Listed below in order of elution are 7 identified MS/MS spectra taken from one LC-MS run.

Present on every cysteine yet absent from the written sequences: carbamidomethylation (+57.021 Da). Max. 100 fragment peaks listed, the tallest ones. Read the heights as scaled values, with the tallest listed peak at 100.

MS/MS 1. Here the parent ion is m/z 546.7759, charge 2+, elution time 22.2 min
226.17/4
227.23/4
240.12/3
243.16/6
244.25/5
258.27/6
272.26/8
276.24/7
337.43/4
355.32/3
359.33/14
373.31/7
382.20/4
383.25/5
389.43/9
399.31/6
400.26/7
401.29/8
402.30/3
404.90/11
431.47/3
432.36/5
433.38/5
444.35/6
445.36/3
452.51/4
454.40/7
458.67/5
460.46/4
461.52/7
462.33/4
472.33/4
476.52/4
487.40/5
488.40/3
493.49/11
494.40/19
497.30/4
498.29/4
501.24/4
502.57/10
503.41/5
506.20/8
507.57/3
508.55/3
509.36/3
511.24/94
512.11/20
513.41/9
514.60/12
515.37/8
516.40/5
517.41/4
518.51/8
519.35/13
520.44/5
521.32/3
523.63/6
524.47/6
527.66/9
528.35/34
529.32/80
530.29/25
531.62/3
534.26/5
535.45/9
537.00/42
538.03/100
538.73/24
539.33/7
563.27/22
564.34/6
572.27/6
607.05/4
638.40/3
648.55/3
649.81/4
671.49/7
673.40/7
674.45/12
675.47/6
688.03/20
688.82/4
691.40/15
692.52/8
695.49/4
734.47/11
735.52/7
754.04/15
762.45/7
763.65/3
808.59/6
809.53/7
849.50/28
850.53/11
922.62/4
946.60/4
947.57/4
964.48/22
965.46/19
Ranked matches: {"KDSAQGFPSR": 0.99}
Modifications: none | Elemental formula: C46H73N15O16
Annotated peaks: 226.17: b2-H2O, 227.23: b2-NH3, 359.33: y3, 506.20: y4, 538.03: precursor-H2O^2, 563.27: y5, 564.34: y5 isotope, 673.40: y6-H2O, 691.40: y6, 692.52: y6 isotope, 734.47: b7, 735.52: b7 isotope, 762.45: y7, 763.65: y7 isotope, 849.50: y8, 850.53: y8 isotope, 964.48: y9

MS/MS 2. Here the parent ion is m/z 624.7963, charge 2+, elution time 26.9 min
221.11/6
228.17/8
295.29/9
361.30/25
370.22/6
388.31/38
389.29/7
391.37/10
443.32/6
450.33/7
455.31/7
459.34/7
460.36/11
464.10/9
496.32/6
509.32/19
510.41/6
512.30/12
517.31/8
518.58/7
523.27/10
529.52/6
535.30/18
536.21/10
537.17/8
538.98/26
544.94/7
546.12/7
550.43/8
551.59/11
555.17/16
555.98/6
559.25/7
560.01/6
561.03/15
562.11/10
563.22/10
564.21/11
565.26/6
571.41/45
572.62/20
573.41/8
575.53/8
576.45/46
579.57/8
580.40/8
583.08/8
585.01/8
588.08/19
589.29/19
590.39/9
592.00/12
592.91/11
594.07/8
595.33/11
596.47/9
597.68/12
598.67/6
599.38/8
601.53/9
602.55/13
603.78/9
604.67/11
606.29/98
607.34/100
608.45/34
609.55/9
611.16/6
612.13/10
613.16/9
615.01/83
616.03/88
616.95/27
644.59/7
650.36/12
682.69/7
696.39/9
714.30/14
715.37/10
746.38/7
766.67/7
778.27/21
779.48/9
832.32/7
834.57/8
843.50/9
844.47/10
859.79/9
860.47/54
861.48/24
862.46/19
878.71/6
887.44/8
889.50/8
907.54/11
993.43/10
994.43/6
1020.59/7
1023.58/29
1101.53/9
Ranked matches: {"GPTSQQDFPSGK": 0.99}
Modifications: none | Elemental formula: C53H81N15O20
Annotated peaks: 228.17: a3, 370.22: y4-H2O, 388.31: y4, 389.29: y4 isotope, 443.32: a5, 517.31: y5-H2O, 535.30: y5, 599.38: b6, 616.03: precursor-H2O^2, 650.36: y6, 696.39: b7-H2O, 714.30: b7, 778.27: y7, 889.50: y8-NH3, 993.43: y9, 994.43: y9 isotope

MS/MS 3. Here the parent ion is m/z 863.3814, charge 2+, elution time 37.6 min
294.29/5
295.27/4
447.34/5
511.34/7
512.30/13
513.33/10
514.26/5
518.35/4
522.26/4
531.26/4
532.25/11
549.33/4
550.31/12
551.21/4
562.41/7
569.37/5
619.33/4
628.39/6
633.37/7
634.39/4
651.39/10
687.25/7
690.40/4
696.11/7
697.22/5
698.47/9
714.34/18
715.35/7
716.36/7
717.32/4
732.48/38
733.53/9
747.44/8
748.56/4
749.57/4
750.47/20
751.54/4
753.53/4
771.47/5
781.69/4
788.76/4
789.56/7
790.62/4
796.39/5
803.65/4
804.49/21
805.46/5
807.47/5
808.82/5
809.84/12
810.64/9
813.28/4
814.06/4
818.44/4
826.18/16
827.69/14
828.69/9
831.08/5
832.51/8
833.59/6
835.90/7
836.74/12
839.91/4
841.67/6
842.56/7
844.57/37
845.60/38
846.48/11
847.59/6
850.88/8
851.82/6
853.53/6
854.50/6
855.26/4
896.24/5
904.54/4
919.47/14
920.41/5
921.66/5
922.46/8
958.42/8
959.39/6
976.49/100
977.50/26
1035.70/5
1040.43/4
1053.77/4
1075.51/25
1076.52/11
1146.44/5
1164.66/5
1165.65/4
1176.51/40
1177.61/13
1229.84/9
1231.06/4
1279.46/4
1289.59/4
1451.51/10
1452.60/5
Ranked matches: {"GYDTLTVGDGGQDGDQK": 0.99}
Modifications: none | Elemental formula: C70H108N20O31
Annotated peaks: 447.34: y4, 522.26: a5, 532.25: b5-H2O, 550.31: b5, 551.21: b5 isotope, 562.41: y5, 633.37: b6-H2O, 651.39: b6, 690.40: y6, 732.48: b7-H2O, 733.53: b7-H2O isotope, 747.44: y7, 748.56: y7 isotope, 750.47: b7, 751.54: b7 isotope, 804.49: y8, 805.46: y8 isotope, 807.47: b8, 826.18: y16-H2O^2, 854.50: precursor-H2O^2, 904.54: b9-H2O, 919.47: y9, 920.41: y9 isotope, 922.46: b9, 958.42: y10-H2O, 976.49: y10, 977.50: y10 isotope, 1075.51: y11, 1076.52: y11 isotope, 1164.66: b12, 1165.65: b12 isotope, 1176.51: y12, 1177.61: y12 isotope, 1289.59: y13

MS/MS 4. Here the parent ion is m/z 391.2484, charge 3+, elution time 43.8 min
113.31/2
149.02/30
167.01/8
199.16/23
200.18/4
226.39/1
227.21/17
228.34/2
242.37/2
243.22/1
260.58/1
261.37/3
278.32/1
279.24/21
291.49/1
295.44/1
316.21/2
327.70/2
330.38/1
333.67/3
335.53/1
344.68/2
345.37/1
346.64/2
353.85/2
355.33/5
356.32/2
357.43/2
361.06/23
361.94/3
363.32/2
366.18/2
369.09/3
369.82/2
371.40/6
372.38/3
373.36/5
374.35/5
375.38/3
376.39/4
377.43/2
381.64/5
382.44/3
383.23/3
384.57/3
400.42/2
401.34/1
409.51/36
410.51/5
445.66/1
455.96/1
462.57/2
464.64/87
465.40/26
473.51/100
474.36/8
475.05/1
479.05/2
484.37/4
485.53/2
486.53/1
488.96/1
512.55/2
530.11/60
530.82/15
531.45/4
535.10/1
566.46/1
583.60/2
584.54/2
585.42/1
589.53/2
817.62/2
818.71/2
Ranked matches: {"ILQPHVIPVR": 0.99}
Modifications: none | Elemental formula: C55H94N16O12
Annotated peaks: 199.16: a2, 227.21: b2, 355.33: b3, 356.32: b3 isotope, 361.06: y6^2, 371.40: y3, 409.51: y7^2, 473.51: y8^2, 484.37: y4, 530.11: y9^2, 583.60: y5

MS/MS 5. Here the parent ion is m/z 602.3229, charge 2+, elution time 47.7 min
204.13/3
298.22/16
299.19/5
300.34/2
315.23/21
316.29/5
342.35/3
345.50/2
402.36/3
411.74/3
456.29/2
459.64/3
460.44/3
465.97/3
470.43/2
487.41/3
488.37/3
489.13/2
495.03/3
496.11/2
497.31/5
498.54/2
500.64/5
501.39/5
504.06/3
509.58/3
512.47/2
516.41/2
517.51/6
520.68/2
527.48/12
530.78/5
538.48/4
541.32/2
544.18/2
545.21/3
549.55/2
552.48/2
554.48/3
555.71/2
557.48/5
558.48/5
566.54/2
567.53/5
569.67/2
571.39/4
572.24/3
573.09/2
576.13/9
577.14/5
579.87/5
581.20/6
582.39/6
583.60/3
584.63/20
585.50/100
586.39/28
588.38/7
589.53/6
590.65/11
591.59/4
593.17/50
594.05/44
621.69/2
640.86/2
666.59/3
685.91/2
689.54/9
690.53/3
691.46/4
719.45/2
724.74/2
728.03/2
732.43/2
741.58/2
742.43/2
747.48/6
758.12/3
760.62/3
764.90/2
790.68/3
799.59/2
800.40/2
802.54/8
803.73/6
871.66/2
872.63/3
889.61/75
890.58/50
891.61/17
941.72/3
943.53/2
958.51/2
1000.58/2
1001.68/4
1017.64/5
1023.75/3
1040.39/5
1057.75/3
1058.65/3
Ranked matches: {"WQSLTENVVK": 0.99}
Modifications: none | Elemental formula: C54H86N14O17
Annotated peaks: 298.22: b2-NH3, 315.23: b2, 487.41: a4, 497.31: b4-H2O, 571.39: y5-NH3, 593.17: precursor-H2O^2, 689.54: y6, 690.53: y6 isotope, 802.54: y7, 889.61: y8, 890.58: y8 isotope, 958.51: b8, 1000.58: y9-NH3, 1017.64: y9

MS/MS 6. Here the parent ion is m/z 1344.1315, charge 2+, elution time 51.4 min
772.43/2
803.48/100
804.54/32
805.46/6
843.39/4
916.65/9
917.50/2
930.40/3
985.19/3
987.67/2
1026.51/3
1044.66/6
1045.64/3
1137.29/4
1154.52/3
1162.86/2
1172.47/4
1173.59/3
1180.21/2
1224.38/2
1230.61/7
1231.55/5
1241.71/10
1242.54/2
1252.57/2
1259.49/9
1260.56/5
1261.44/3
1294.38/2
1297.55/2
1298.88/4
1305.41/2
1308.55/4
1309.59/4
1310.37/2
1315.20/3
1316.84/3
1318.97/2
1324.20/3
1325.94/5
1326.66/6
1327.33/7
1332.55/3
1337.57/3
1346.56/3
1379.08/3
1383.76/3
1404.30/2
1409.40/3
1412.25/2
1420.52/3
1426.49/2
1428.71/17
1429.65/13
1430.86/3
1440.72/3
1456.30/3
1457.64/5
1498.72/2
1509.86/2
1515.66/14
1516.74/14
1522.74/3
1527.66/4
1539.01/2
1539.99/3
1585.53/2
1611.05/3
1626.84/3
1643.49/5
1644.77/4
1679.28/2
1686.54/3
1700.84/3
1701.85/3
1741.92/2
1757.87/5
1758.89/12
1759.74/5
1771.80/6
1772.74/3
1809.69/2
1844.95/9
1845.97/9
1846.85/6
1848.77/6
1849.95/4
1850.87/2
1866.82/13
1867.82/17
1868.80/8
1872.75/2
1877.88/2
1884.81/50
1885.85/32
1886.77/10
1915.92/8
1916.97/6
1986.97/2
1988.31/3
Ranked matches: {"EAEEELAASGGQSPTGEQIPQFQQR": 0.99}
Modifications: none | Elemental formula: C112H175N33O44
Annotated peaks: 772.43: b7, 803.48: y6, 804.54: y6 isotope, 843.39: b8, 916.65: y7, 917.50: y7 isotope, 930.40: b9, 1154.52: b12-H2O, 1172.47: b12, 1230.61: y10, 1241.71: b13-H2O, 1259.49: b13, 1260.56: b13 isotope, 1428.71: y12, 1429.65: y12 isotope, 1457.64: b15, 1498.72: y13-NH3, 1515.66: y13, 1516.74: y13 isotope, 1700.84: y15, 1701.85: y15 isotope, 1757.87: y16, 1771.80: b18, 1772.74: b18 isotope, 1844.95: y17, 1845.97: y17 isotope, 1866.82: b19-H2O, 1867.82: b19-NH3, 1868.80: b19-NH3 isotope, 1884.81: b19, 1885.85: b19 isotope, 1915.92: y18, 1916.97: y18 isotope, 1986.97: y19

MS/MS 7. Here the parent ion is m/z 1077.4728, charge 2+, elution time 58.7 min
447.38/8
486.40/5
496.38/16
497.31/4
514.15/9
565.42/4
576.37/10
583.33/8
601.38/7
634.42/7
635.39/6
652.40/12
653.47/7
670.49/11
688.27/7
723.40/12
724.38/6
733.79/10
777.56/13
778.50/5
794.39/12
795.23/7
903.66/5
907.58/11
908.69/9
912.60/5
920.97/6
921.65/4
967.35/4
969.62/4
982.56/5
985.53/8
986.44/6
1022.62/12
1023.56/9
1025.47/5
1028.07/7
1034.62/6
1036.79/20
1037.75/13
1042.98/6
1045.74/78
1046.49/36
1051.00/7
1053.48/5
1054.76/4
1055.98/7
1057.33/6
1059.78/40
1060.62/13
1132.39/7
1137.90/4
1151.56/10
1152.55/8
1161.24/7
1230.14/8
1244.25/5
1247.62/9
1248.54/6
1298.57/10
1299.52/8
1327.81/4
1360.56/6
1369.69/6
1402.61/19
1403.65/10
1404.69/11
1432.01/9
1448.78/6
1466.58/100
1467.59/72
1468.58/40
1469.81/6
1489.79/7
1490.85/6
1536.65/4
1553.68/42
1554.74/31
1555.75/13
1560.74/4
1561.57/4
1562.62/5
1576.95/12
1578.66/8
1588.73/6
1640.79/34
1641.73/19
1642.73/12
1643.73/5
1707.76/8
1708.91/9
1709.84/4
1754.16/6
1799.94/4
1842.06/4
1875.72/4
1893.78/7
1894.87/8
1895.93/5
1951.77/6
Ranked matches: {"SPESLSSPAM(+15.99)EDLAM(+15.99)EWGGK": 0.99}
Modifications: oxidation on M10 and oxidation on M15 | Elemental formula: C90H140N22O35S2
Annotated peaks: 447.38: y4, 486.40: a5, 496.38: b5-H2O, 576.37: y5, 583.33: b6-H2O, 601.38: b6, 670.49: b7-H2O, 688.27: b7, 723.40: y6, 724.38: y6 isotope, 733.79: y13^2, 777.56: y14^2, 794.39: y7, 795.23: y7 isotope, 907.58: y8, 920.97: y17^2, 985.53: b10-H2O or y18^2, 1022.62: y9, 1023.56: y9 isotope, 1132.39: b11, 1151.56: y10, 1152.55: y10 isotope, 1247.62: b12, 1248.54: b12 isotope, 1298.57: y11, 1299.52: y11 isotope, 1360.56: b13, 1369.69: y12, 1448.78: y13-H2O, 1466.58: y13, 1467.59: y13 isotope, 1536.65: y14-NH3, 1553.68: y14, 1554.74: y14 isotope, 1560.74: b15-H2O, 1561.57: b15-H2O isotope, 1578.66: b15, 1640.79: y15, 1641.73: y15 isotope, 1707.76: b16, 1708.91: b16 isotope, 1893.78: b17, 1894.87: b17 isotope

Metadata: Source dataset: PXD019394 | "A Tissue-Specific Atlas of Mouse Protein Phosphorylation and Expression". The sample comes from Mus musculus. Sample conditions: run type: fraction series; material: brain; extract: whole proteome, in-gel tryptic digest; fraction: 1. Protein cleavage by trypsin. Instrument: LTQ Orbitrap (fragmentation by CID). Fragment masses are of low resolution, good to about 0.5 m/z.